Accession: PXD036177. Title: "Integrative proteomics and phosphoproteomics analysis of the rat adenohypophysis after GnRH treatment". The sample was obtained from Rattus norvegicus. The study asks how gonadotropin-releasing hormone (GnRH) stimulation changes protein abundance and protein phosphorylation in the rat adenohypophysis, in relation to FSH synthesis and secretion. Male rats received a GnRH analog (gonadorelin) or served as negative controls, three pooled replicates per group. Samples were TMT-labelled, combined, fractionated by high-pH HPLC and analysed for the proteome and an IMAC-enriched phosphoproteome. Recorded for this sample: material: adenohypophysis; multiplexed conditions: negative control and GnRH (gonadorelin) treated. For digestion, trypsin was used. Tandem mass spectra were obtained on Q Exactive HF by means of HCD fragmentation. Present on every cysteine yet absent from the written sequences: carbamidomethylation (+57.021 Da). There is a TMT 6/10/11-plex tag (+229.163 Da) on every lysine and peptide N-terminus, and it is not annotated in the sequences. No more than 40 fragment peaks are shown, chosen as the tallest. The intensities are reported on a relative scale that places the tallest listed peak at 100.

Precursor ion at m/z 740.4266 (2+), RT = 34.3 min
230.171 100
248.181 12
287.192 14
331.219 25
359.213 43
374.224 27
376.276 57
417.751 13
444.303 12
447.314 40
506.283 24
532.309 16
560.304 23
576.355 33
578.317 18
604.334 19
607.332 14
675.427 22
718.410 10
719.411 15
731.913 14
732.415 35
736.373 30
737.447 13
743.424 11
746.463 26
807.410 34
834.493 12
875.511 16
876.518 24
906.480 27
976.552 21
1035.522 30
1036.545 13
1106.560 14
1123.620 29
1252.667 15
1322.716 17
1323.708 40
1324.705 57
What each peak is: y1+ = 376.276, y5+ = 876.518, y6+ = 1036.545, b1+ = 331.219, b2+ = 444.303, b3+ = 604.334, precursor-NH3++ = 731.913, intact tag = 230.171
Candidates, best first:
- TICPQFQK | 0.95
Mods: only the fixed ones; Calculated monoisotopic mass: 1478.8321 Da; Error: +4.4 ppm; Intensity explained: 26%; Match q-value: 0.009; From protein: D-glutamate cyclase, mitochondrial (Dglucy, D4A9W3); Protein positions: 99-106; Taxon: Rattus norvegicus; Measured neutral mass: 1478.839 Da; Residues the ladder does not order: P4-Q7
Likely interfering peptide: EFTEAVEAK [z=2] - y2+ = 447.314, b2+ = 506.283, y3+ = 576.355, b3+ = 607.332, y4+ = 675.427, b4+ = 736.373, y5+ = 746.463, b5+ = 807.410, y6+ = 875.511, b6+ = 906.480, y7+ = 976.552, b7+ = 1035.522, b8+ = 1106.560, y8+ = 1123.620